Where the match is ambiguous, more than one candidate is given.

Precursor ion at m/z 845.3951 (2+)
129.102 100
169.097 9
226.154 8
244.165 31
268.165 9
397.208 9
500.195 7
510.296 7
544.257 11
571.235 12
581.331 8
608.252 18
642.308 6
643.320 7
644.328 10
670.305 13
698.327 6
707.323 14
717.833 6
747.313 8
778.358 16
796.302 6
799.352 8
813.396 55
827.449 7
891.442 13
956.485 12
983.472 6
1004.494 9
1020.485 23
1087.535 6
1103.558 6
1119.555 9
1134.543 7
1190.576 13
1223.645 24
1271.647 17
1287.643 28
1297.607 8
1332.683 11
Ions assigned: 244.17 -> y2 +PK | 608.25 -> y5 +GC[+57.0215]M[+15.9949] | 707.32 -> y6 +V | 778.36 -> y7 +A | 891.44 -> y8 +L | 1020.49 -> y9 +E | 1119.56 -> y10 +V | 1287.64 -> y12 +PA | 644.33 -> y12++ | 500.20 -> b4 | 571.24 -> b5 +A | 670.31 -> b6 +V | 799.35 -> b7 +E | 983.47 -> b9 +LA | 129.10 -> y1-H2O | 226.15 -> y2-H2O | 544.26 -> y5-CH4SO | 643.32 -> y6-CH4SO | 827.45 -> y8-CH4SO | 956.49 -> y9-CH4SO | 1223.65 -> y12-CH4SO | 642.31 -> a6 | 813.40 -> precursor-CH4SO++ | 268.17 -> internal PAV | 397.21 -> internal PAVE | 510.30 -> internal PAVEL | 581.33 -> internal PAVELA
First choice: C[+39.9949]MKPAVELAVGC[+57.0215]M[+15.9949]PK
Match confidence: 70%

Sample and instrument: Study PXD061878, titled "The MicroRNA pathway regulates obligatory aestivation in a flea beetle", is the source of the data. Sample species: Psylliodes chrysocephalus. Sample conditions: material: whole body, adult females (pool of 4). Proteins were digested with trypsin. Precursors were fragmented using HCD; instrument: Q Exactive.